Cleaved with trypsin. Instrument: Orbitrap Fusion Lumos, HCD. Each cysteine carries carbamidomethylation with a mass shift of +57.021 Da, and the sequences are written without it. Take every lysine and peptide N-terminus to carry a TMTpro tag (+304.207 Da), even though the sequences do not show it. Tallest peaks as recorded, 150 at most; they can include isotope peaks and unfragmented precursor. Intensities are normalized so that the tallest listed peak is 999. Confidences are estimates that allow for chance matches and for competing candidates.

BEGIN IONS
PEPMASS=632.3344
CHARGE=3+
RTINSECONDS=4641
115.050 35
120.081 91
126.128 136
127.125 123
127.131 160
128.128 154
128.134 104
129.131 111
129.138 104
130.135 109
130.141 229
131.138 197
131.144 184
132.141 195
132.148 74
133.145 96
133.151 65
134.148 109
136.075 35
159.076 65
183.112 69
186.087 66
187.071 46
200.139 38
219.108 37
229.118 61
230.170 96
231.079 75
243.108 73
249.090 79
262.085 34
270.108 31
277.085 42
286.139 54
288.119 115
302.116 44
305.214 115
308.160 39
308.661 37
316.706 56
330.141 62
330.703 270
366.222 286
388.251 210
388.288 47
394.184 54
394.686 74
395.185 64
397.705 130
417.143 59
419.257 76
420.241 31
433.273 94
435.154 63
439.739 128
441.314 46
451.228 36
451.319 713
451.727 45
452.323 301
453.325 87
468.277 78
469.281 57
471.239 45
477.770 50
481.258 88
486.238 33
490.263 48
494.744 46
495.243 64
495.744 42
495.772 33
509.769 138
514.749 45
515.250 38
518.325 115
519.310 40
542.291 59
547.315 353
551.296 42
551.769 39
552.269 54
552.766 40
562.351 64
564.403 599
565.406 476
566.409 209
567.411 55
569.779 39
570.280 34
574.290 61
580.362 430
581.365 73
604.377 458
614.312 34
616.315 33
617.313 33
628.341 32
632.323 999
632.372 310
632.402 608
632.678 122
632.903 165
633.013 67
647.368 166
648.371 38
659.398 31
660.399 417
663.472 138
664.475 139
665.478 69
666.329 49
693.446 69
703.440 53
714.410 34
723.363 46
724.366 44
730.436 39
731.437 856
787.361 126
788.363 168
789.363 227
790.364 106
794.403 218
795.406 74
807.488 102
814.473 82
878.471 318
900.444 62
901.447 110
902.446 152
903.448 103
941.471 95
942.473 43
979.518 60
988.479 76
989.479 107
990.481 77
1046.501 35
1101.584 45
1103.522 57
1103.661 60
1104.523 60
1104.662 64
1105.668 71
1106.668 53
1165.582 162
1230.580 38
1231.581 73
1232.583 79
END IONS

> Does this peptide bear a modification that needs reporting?
Yes, it carries oxidation on M4 and oxidation on M6.

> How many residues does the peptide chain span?
10 amino acid residues.

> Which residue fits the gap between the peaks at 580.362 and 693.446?
The match is leucine or isoleucine (L/I): gap 113.084, residue mass 113.084.

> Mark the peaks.
451.319: y1+ +K
580.362: y2+ +E
693.446: y3+ +I
807.488: y4+ +N
477.770: y5++ +M[+15.9949]
1101.584: y6+ +F
551.296: y6++
419.257: b1+ +N
518.325: b2+ +V
647.368: b3+ +E
794.403: b4+ +M[+15.9949]
941.471: b5+ +F
562.351: y2-H2O+
542.291: y6-H2O++
120.081: immonium F
305.214: whole tag
126.128: reporter
127.125: reporter
127.131: reporter
128.128: reporter
128.134: reporter
129.131: reporter
129.138: reporter
130.135: reporter
130.141: reporter
131.138: reporter
131.144: reporter
132.141: reporter
132.148: reporter
133.145: reporter
133.151: reporter
134.148: reporter
452.323: y1+ M+1
453.325: y1+ M+2
581.365: y2+ M+1
648.371: b3+ M+1
795.406: b4+ M+1
942.473: b5+ M+1

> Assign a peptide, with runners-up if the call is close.
1. NVEM[+15.9949]FM[+15.9949]NIEK: confident, 99%

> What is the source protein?
SWI/SNF complex subunit SMARCC1 (SMARCC1, Q92922), residues 148 to 157.

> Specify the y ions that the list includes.
y1, y2, y3, y4, y5 and y6.